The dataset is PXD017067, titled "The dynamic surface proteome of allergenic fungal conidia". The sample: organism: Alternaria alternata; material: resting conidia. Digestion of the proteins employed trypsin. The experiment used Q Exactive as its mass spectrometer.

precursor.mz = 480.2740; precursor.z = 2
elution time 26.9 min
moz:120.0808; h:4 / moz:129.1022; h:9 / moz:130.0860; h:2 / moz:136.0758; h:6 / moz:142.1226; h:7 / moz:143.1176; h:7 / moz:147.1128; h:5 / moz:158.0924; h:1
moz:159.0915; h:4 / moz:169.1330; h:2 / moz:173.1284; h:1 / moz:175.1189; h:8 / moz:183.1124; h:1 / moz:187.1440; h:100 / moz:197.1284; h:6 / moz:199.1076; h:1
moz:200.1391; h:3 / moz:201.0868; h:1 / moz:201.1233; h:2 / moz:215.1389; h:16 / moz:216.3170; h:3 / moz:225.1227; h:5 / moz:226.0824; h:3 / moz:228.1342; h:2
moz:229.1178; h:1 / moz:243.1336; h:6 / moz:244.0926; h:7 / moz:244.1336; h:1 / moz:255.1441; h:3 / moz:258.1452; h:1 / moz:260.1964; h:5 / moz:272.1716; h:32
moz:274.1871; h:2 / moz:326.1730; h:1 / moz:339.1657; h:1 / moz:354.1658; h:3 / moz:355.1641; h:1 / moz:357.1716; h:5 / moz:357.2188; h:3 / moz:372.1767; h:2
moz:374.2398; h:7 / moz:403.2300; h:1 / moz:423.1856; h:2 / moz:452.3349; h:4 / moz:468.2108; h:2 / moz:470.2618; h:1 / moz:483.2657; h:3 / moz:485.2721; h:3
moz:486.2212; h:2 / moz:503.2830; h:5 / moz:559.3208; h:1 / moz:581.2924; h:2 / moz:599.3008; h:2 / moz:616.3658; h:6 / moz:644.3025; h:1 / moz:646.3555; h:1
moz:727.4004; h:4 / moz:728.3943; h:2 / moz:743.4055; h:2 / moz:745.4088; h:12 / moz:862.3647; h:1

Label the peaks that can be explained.
* 129.1022 = y1-H2O+
* 130.0860 = y1-NH3+
* 147.1128 = y1+
* 187.1440 = a2+
* 197.1284 = b2-H2O+
* 200.1391 = NL-CO internal
* 215.1389 = b2+
* 225.1227 = IE-H2O internal
* 226.0824 = EN-H2O internal
* 228.1342 = NL internal
* 243.1336 = IE internal
* 244.0926 = EN internal
* 260.1964 = y2+
* 326.1730 = b3-H2O+
* 354.1658 = ELE-H2O internal
* 372.1767 = ELE internal
* 374.2398 = y3+
* 470.2618 = LENL internal
* 485.2721 = y4-H2O+
* 486.2212 = ELEN internal
* 503.2830 = y4+
* 616.3658 = y5+
* 727.4004 = y6-H2O+
* 745.4088 = y6+

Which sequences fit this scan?
TIELENLK
Est. probability: 99%

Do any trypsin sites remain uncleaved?
No, none.

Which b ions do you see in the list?
b2.

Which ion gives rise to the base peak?
The annotation at m/z 187.1440 is a2+, which stands for the first 2 residues (TI), charge 1+, minus CO.